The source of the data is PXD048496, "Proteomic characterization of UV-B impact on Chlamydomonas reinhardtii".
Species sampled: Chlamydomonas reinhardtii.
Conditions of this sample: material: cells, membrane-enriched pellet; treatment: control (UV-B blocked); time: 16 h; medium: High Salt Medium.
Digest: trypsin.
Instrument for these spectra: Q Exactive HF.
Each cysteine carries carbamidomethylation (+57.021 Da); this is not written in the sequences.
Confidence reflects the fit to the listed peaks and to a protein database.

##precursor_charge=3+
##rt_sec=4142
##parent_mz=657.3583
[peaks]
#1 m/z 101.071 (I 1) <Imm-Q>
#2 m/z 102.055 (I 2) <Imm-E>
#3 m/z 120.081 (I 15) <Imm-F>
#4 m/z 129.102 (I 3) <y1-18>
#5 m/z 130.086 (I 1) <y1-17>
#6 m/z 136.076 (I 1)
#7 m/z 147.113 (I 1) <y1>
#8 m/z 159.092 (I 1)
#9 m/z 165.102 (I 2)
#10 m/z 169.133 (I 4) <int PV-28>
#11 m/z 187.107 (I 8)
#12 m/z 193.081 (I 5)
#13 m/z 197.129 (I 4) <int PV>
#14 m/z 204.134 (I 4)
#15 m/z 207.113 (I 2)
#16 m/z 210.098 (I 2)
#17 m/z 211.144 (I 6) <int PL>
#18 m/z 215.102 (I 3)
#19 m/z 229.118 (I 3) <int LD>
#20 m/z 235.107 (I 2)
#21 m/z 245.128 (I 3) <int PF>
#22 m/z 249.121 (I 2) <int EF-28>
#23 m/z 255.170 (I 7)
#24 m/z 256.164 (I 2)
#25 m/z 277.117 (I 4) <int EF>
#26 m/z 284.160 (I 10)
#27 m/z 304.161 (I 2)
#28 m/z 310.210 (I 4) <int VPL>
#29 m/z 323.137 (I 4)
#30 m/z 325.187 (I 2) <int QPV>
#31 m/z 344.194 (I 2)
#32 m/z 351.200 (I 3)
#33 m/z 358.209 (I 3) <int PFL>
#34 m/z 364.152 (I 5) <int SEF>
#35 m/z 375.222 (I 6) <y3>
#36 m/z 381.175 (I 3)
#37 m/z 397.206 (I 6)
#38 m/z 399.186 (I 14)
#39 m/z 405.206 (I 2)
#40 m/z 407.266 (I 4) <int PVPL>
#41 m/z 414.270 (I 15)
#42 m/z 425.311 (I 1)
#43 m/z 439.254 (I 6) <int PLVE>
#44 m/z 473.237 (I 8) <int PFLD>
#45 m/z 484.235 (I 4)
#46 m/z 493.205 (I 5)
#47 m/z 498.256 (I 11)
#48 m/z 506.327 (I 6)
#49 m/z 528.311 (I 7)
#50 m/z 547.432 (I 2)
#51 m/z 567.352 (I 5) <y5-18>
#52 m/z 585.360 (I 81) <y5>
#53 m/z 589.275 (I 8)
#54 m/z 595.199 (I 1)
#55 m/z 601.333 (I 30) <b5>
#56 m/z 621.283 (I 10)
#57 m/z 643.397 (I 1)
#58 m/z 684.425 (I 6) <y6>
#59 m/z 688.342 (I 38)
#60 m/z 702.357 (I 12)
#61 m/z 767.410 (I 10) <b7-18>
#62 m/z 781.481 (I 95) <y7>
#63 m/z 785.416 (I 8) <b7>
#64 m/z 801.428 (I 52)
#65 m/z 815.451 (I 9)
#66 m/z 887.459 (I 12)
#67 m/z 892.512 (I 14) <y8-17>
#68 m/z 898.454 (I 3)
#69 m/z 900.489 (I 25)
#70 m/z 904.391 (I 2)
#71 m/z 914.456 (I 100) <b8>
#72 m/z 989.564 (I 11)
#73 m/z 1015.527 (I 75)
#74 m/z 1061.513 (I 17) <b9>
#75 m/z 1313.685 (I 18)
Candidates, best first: {"KPFLDPSEFQPVPLVEK": "99%"}
Mods: none
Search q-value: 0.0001
Taxon: Chlamydomonas reinhardtii
Order not shown by the fragments: K1-D5, P6-S7, P13-L14, V15-E16